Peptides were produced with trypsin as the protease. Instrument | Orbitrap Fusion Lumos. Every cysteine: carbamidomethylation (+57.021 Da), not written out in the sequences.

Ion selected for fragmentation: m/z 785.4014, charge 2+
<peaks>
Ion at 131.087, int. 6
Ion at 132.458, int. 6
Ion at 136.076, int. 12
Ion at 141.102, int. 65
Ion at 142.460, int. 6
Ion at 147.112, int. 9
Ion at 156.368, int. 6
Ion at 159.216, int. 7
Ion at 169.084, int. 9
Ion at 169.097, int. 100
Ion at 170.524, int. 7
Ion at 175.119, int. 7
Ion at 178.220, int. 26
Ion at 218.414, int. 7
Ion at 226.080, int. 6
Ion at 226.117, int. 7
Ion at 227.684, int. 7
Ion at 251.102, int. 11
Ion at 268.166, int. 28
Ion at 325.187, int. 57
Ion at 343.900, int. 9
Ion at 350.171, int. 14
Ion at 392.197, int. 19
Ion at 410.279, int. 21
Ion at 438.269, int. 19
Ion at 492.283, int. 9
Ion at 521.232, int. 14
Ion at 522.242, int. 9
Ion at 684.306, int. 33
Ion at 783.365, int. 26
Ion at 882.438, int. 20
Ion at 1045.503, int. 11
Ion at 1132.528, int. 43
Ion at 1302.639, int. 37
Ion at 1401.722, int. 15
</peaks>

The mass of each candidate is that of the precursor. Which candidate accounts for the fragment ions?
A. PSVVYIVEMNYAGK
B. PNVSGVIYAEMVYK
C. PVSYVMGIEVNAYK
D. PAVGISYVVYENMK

The answer is D. Totals of matched b and y ions: 1 for A, 1 for B, 1 for C and 14 for D.

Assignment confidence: 0.99
What each peak is: imm Y 136.08, a2 141.10, y1 147.11, b2 169.10, int SY 251.10, b3 268.17, b4 325.19, int SYV 350.17, y3 392.20, a5 410.28, b5 438.27, y4 521.23, y5 684.31, y6 783.37, y7 882.44, y8 1045.50, y9 1132.53, y11 1302.64, y12 1401.72